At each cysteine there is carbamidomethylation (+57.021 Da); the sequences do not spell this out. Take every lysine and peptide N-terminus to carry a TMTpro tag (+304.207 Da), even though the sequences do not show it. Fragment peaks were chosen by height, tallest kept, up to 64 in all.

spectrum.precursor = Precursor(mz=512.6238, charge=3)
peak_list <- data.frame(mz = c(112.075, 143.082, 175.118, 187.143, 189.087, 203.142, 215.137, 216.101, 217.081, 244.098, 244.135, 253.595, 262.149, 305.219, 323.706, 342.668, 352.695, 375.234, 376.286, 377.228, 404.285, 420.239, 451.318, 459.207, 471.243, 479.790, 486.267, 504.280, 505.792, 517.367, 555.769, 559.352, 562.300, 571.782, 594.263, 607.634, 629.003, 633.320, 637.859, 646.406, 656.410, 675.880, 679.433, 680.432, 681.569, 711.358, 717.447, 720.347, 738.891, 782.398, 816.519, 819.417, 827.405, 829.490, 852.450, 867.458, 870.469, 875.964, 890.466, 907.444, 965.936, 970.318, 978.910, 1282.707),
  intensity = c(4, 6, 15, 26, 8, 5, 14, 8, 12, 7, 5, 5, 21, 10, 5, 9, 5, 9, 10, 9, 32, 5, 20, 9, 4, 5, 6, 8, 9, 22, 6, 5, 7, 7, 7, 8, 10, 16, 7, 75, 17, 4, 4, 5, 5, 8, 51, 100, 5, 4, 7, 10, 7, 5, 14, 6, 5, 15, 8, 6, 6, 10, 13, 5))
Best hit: VIEAVSEELSR, 99%
Mods: only the fixed ones
Molecular formula: C60[13C]7H115N15[15N]2O23
Monoisotopic mass: 1534.8527 Da
Mass error: -2.1 ppm
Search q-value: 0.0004
Protein: Exocyst complex component 2 (EXOC2, Q96KP1)
Residues: 828-838
Taxon: Homo sapiens
Observed mass: 1534.850 Da
Peak labels: 175.118 (y1); 189.087 (internal-SE-CO); 217.081 (internal-SE); 262.149 (y2); 375.234 (y3); 376.286 (a1); 404.285 (b1); 459.207 (internal-SEEL); 486.267 (y4-H2O); 504.280 (y4); 517.367 (b2); 633.320 (y5); 646.406 (b3); 717.447 (b4); 720.347 (y6); 816.519 (b5); 819.417 (y7); 890.466 (y8)

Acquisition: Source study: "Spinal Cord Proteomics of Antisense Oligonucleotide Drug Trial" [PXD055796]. Species of origin: Homo sapiens. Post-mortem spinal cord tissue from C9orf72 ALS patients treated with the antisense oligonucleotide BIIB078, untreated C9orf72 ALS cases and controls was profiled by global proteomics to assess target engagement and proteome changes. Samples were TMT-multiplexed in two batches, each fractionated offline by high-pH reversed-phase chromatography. Sample details: run type: fraction series; material: spinal cord tissue; extract: high-pH reversed-phase peptide fraction; fraction: 62. Peptides were generated by digestion with trypsin. How were the spectra acquired? On Orbitrap Astral, using HCD.